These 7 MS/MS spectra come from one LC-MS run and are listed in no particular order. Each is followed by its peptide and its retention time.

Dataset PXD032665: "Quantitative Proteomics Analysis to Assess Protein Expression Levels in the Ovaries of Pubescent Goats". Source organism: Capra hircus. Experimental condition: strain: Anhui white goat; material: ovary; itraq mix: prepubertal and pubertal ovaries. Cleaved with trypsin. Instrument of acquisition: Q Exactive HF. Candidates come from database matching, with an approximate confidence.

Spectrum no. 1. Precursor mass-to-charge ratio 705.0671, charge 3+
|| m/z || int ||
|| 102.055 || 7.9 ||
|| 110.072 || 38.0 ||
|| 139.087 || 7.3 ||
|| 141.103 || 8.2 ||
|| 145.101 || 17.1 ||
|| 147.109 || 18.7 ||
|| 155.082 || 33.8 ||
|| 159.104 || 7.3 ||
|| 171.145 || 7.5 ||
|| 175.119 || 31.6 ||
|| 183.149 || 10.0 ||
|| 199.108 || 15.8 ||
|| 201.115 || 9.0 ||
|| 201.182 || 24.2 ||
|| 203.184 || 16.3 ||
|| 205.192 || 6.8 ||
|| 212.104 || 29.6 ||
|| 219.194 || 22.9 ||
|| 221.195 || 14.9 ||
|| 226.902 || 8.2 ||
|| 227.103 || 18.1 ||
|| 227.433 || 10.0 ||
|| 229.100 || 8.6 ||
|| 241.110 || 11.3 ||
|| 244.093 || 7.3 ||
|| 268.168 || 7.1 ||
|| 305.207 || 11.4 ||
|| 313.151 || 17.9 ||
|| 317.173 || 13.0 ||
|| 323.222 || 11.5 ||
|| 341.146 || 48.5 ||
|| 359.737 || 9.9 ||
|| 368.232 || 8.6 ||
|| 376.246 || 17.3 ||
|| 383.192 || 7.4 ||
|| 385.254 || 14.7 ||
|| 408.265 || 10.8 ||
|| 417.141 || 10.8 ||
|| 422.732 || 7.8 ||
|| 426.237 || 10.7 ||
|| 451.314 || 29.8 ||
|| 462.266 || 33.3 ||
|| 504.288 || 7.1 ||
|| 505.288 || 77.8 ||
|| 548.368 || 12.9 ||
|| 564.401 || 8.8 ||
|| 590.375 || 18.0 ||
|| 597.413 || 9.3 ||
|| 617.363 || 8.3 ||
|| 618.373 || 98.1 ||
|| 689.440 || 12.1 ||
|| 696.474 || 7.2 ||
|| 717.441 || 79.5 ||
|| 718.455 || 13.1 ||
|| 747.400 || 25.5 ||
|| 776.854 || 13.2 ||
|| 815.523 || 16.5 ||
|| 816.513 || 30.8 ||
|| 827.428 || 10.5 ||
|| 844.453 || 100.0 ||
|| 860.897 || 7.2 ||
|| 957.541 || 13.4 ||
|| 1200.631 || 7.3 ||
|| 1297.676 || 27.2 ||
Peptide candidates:
1. [+304.2054]-AELVVPGGELPGLDSTVR (99%)
Peaks accounted for:
102.055 → immonium E
155.082 → internal-PG
175.119 → y1
212.104 → internal-PGG
244.093 → internal-GGE
268.168 → internal-LPG
341.146 → internal-PGGE
376.246 → b1
383.192 → internal-PGLD
422.732 → y8++
462.266 → y4
505.288 → b2
590.375 → a3
618.373 → b3
717.441 → b4
747.400 → y7
816.513 → b5
827.428 → y8-NH3
844.453 → y8
957.541 → y9
1200.631 → y12
1297.676 → y13
RT: 52.8 min

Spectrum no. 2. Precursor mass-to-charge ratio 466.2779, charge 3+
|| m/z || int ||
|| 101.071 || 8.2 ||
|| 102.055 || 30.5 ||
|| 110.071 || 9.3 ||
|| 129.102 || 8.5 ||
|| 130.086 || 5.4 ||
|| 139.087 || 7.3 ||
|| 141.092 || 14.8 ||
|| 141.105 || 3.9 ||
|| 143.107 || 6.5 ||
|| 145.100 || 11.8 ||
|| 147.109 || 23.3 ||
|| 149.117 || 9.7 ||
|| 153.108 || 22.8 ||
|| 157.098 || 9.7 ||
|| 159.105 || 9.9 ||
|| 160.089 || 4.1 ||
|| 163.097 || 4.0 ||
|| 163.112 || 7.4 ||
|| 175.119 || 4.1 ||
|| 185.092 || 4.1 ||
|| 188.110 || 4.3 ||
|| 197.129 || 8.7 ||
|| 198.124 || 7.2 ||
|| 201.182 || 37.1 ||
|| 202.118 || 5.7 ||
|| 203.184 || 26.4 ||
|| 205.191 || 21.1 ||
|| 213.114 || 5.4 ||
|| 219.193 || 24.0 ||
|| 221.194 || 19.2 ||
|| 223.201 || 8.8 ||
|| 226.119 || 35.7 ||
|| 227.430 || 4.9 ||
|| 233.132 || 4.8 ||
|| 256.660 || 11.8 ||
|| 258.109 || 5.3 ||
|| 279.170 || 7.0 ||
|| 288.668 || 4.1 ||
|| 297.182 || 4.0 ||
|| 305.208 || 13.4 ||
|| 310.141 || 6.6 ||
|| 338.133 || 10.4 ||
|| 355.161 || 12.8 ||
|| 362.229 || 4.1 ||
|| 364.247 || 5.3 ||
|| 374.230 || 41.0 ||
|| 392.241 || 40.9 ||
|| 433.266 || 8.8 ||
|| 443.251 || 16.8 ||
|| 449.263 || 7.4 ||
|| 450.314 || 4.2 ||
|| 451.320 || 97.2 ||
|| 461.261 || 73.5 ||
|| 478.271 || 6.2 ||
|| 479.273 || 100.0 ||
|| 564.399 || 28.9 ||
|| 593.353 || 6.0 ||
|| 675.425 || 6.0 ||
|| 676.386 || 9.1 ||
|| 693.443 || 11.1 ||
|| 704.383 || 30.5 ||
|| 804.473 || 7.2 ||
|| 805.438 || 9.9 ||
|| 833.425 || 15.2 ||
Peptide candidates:
1. [+304.2054]-SSPQEIK[+304.2054] (98%)
Peaks accounted for:
101.071 → immonium Q
102.055 → immonium E
157.098 → internal-SP-CO
185.092 → internal-SP
198.124 → internal-PQ-CO
226.119 → internal-PQ
258.109 → internal-QE
305.208 → intact tag
355.161 → internal-PQE
364.247 → a1
392.241 → b1
451.320 → y1
461.261 → b2-H2O
479.273 → b2
564.399 → y2
675.425 → y3-H2O
676.386 → a4
693.443 → y3
704.383 → b4
804.473 → y4-NH3
833.425 → b5
RT: 24.4 min

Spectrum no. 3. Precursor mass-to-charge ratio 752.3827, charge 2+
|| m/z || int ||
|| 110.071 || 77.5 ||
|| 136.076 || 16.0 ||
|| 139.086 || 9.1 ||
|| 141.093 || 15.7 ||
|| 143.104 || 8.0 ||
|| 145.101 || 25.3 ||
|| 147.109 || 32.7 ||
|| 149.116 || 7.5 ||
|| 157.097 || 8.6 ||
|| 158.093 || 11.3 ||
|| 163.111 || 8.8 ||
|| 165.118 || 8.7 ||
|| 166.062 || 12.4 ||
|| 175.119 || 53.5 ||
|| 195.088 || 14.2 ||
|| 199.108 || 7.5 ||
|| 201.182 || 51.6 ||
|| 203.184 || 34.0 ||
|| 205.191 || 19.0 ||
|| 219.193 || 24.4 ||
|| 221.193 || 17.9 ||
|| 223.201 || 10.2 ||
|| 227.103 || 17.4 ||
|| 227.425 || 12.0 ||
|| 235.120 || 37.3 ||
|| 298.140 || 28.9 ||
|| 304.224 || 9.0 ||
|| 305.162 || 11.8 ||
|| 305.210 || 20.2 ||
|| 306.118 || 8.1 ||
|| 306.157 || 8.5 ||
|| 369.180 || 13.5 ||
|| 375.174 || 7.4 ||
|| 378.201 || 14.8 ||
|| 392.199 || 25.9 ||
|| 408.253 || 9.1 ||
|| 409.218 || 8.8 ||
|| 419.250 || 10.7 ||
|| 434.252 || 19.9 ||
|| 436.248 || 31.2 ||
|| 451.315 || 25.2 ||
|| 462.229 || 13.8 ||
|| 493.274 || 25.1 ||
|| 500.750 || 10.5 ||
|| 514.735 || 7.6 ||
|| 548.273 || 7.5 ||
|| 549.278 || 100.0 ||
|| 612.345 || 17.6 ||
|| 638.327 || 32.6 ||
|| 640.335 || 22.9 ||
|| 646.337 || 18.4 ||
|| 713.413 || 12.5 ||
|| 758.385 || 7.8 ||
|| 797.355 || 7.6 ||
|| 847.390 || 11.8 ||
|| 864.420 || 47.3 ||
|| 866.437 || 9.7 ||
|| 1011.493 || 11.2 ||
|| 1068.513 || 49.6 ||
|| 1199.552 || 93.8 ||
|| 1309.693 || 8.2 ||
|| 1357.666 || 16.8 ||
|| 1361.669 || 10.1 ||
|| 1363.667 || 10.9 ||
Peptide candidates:
1. [+304.2054]-MGFPEAASSFR (99%)
Peaks accounted for:
158.093 → y1-NH3
175.119 → y1
298.140 → internal-PEA
305.162 → y2-NH3
305.210 → intact tag
392.199 → y3-NH3
408.253 → a1
409.218 → y3
436.248 → b1
493.274 → b2
549.278 → y5-H2O
612.345 → a3
638.327 → y6
640.335 → b3
847.390 → y8-NH3
864.420 → y8
866.437 → b5
1011.493 → y9
1068.513 → y10
RT: 42.7 min

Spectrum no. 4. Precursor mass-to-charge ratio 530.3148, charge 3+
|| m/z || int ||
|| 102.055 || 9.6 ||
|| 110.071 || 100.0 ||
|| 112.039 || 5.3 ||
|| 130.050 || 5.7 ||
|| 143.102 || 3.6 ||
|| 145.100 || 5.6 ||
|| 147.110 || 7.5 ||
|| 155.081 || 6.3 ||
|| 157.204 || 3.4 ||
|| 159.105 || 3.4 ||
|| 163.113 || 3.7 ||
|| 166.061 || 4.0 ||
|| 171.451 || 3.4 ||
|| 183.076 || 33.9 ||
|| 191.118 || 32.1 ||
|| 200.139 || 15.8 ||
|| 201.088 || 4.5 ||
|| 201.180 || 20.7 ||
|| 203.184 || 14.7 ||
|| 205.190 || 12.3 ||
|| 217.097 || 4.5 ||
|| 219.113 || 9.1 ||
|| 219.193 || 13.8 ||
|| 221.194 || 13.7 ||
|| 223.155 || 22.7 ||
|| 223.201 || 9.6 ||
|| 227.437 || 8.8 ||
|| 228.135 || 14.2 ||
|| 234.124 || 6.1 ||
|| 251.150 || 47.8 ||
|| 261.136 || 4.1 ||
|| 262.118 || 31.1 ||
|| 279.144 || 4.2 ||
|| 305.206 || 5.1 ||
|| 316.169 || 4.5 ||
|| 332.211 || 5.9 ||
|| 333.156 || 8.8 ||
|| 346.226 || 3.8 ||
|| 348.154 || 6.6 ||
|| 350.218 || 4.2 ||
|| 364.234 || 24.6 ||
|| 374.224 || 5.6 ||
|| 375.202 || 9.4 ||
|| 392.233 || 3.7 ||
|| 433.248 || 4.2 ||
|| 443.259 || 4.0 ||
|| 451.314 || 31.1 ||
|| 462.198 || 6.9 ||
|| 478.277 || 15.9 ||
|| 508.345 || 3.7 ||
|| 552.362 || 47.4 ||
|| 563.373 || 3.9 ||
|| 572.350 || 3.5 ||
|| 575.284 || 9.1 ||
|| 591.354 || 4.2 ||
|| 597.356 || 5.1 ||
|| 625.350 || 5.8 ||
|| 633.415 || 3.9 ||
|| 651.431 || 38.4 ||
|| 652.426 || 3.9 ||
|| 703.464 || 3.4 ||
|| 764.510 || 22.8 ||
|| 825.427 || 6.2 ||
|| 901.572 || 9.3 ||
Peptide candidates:
1. [+42.0106]-SAFNLLHLVTK[+304.2054] (99%)
Peaks accounted for:
102.055 → a1
110.071 → immonium H
130.050 → b1
183.076 → b2-H2O
191.118 → internal-AF-CO
200.139 → internal-NL-CO
201.088 → b2
219.113 → internal-AF
223.155 → internal-LH-CO
228.135 → internal-NL
234.124 → internal-FN-CO
251.150 → internal-LH
262.118 → internal-FN
333.156 → internal-AFN
348.154 → b3
350.218 → internal-HLV
364.234 → internal-LLH
375.202 → internal-FNL
451.314 → y1
462.198 → b4
478.277 → internal-NLLH
552.362 → y2
575.284 → b5
633.415 → y3-H2O
651.431 → y3
764.510 → y4
825.427 → b7
901.572 → y5
RT: 58.1 min

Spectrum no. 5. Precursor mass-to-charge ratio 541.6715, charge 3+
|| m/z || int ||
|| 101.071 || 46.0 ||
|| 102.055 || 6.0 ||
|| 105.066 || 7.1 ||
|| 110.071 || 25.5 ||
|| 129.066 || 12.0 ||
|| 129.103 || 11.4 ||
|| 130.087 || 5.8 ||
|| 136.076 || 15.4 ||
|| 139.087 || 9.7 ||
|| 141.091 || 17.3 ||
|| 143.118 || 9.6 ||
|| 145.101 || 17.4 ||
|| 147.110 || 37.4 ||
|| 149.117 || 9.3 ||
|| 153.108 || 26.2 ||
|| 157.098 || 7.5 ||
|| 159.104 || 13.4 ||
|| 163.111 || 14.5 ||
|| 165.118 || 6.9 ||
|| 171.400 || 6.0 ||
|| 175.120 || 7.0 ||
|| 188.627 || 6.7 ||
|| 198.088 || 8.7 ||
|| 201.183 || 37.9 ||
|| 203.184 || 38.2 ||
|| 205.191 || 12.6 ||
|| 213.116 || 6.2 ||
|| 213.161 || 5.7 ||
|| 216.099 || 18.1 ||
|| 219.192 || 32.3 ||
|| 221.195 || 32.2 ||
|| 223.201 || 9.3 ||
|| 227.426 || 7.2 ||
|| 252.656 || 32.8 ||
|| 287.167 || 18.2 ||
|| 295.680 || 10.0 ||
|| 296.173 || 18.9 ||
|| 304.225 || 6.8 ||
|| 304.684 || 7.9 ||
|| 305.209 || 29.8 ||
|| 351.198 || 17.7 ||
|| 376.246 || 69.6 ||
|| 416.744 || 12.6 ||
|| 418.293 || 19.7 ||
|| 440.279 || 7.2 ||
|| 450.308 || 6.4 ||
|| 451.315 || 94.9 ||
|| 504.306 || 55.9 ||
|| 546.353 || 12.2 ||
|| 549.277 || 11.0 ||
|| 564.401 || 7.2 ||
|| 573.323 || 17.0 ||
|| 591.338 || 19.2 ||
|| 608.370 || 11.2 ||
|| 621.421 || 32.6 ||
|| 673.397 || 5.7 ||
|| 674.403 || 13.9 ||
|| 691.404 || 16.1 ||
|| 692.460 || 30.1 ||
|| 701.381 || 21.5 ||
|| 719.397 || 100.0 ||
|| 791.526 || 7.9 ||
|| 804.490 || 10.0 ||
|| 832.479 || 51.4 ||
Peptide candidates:
1. [+304.2054]-AQSQLVAGIK[+304.2054] (99%)
Peaks accounted for:
101.071 → immonium Q
305.209 → intact tag
376.246 → b1
451.315 → y1
504.306 → b2
564.401 → y2
573.323 → b3-H2O
591.338 → b3
621.421 → y3
691.404 → a4
692.460 → y4
701.381 → b4-H2O
719.397 → b4
791.526 → y5
804.490 → a5
832.479 → b5
RT: 36.3 min

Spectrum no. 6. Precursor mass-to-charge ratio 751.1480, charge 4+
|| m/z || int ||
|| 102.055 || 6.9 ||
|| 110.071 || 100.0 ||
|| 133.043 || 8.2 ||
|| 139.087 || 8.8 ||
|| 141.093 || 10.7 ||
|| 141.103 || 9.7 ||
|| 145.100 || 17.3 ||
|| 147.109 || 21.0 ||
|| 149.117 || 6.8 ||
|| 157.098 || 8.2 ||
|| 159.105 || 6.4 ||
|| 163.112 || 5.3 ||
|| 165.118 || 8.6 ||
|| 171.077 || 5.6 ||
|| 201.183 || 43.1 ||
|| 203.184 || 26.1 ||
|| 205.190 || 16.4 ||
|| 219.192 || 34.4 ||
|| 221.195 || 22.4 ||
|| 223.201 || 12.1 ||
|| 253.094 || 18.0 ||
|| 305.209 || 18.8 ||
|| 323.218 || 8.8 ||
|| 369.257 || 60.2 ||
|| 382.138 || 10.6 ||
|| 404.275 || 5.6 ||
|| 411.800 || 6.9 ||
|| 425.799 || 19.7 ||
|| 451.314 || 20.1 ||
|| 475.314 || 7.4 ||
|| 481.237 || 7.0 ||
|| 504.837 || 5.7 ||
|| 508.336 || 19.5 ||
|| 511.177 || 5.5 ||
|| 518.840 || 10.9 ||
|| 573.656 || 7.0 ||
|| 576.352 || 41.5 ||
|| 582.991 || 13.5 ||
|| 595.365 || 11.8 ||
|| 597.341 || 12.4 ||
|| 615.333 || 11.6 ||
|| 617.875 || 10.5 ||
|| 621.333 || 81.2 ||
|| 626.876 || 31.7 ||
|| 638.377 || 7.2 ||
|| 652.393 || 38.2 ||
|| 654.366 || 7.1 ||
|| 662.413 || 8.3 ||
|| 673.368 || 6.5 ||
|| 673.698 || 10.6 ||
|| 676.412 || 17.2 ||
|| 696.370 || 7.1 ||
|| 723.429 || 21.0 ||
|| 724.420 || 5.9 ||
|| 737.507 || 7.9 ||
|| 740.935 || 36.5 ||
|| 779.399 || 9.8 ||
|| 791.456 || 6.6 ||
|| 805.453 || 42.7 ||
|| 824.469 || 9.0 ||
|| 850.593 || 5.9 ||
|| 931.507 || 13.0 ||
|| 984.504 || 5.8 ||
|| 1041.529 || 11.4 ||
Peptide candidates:
1. [+304.2054]-K[+304.2054]IWDTVEEHDVGC[+57.0215]TAGSGK[+304.2054] (99%)
Peaks accounted for:
102.055 → immonium E
110.071 → immonium H
133.043 → immonium C(cam)
157.098 → internal-VG
253.094 → internal-HD
305.209 → intact tag
369.257 → b1++
425.799 → b2++
451.314 → y1
508.336 → y2
511.177 → internal-EEHD
518.840 → b3++
576.352 → b4++
582.991 → b9+++
595.365 → y3
617.875 → b5-H2O++
621.333 → b10+++
626.876 → b5++
652.393 → y4
654.366 → b11+++
673.368 → b12+++
673.698 → b12+++ M+1
676.412 → b6++
723.429 → y5
737.507 → b1
740.935 → b7++
805.453 → b8++
824.469 → y6
850.593 → b2
931.507 → b10++
984.504 → y7
1041.529 → y8
RT: 38.1 min

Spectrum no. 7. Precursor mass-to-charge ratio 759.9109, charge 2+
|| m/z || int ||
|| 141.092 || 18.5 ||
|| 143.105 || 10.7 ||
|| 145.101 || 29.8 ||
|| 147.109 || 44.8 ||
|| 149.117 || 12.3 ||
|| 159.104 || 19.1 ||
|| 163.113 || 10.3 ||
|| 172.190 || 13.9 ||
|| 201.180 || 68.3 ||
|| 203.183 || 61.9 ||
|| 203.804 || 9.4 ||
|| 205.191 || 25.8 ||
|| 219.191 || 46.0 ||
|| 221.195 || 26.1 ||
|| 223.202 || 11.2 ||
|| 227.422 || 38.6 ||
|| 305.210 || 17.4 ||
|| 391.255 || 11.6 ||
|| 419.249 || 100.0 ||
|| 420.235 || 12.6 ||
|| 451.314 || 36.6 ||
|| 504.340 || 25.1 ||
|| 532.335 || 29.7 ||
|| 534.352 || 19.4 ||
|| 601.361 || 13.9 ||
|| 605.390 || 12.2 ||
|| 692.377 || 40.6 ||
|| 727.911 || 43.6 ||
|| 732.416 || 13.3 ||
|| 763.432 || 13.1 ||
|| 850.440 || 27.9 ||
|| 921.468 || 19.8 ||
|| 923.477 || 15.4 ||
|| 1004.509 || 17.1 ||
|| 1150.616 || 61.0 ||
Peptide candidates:
1. [+304.2054]-NLC[+57.0215]ASAM[+15.9949]K[+304.2054] (99%)
Peaks accounted for:
305.210 → intact tag
391.255 → a1
419.249 → b1
451.314 → y1
504.340 → a2
532.335 → b2
534.352 → y2-CH4SO
605.390 → y3-CH4SO
692.377 → b3
727.911 → parent-CH4SO++
850.440 → b5
921.468 → b6
1004.509 → b7-CH4SO
RT: 26.4 min